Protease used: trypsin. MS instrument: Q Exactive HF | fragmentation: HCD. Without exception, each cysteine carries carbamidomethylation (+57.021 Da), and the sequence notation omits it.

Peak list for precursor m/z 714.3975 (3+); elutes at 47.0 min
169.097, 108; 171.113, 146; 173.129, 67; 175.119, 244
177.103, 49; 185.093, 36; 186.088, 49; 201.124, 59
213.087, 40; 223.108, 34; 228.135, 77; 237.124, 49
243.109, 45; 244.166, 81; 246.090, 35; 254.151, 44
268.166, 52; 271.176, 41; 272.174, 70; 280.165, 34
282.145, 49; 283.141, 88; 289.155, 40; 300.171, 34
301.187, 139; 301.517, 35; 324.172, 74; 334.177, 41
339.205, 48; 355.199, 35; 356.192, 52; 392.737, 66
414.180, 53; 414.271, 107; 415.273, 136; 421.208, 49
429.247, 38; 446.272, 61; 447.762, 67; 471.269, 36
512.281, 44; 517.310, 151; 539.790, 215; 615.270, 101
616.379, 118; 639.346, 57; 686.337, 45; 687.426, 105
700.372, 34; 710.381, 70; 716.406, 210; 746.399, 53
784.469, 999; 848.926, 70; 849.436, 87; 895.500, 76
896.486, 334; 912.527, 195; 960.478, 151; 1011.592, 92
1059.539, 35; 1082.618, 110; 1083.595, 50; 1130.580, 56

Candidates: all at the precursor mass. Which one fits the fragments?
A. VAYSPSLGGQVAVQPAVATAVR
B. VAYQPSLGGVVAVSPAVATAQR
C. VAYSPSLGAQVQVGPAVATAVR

Select A (VAYSPSLGGQVAVQPAVATAVR). Match counts for b and y ions: 14 for A, 4 for B and 10 for C.

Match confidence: near certain
What each peak is: 784.469 [y8] | 175.119 [y1] | 912.527 [y9] | 517.310 [y5] | 960.478 [b10] | 171.113 [b2] | 616.379 [y6] | 169.097 [internal PA] | 1011.592 [y10] | 228.135 [internal QV] | 895.500 [y9-NH3] | 447.762 [y9-H2O++] | 173.129 [internal SL-CO] | 392.737 [y8++] | 446.272 [y4] | 201.124 [internal SL] | 1130.580 [b12] | 356.192 [internal LGGQ] | 268.166 [internal PAV] | 421.208 [b4] | 186.088 [internal GQ] | 339.205 [internal PAVA] | 243.109 [internal GGQ] | 334.177 [b3] | 429.247 [y4-NH3] | 185.093 [internal SP] | 1059.539 [b11] | 355.199 [internal PSLG] | 700.372 [b7-H2O]